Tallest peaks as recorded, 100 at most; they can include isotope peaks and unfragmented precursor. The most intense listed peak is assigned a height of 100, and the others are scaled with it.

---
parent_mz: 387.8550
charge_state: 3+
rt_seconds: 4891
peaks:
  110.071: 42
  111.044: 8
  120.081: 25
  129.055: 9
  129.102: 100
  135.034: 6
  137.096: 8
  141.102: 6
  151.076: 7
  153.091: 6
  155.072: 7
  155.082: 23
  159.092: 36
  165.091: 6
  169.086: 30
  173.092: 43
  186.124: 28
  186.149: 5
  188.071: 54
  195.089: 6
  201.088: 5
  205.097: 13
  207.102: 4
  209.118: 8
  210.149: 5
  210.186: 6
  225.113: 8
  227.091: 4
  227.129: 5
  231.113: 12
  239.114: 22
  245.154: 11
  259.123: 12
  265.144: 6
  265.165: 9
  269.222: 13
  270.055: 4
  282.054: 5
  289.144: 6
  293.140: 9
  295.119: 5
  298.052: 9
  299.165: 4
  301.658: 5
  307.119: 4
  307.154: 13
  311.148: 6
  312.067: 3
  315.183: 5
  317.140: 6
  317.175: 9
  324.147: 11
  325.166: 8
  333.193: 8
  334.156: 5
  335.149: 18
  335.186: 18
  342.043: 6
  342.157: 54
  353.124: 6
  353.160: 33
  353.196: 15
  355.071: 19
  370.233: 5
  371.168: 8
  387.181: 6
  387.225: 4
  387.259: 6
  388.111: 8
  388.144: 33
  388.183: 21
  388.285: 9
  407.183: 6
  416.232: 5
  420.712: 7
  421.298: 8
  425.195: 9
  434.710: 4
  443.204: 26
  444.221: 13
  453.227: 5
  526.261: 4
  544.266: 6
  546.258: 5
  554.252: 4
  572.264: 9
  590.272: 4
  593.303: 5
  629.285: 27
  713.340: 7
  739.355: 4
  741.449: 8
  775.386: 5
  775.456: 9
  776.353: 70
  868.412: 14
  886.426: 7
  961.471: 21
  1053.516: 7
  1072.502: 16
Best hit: AEGKFWTHW (firm)
PTMs: none
Formula: C57H72N14O13
Precursor error: +2.4 ppm
Explained intensity: 32%
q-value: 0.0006
From protein: Splicing factor 3A subunit 2 (SF3A2, Q15428)
Protein's organism: Homo sapiens
Residues whose order the peaks leave open: A1-E2, G3-K4
Fragment matches: y1+ = 205.097 | y2+ = 342.157 | y3+ = 443.204 | y4+ = 629.285 | y5+ = 776.353 | y7+ = 961.471 | b2+ = 201.088 | y2-H2O+ = 324.147 | y3-H2O+ = 425.195 | y8-H2O+ = 1072.502 | a2+ = 173.092 | int(GKF) = 333.193 | int(FWTH) = 572.264 | immonium H = 110.071 | immonium F = 120.081 | immonium W = 159.092

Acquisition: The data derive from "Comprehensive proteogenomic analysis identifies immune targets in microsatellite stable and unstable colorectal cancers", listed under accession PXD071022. Sample origin: Homo sapiens. Protease digestion: not performed. Acquired on Orbitrap Ascend.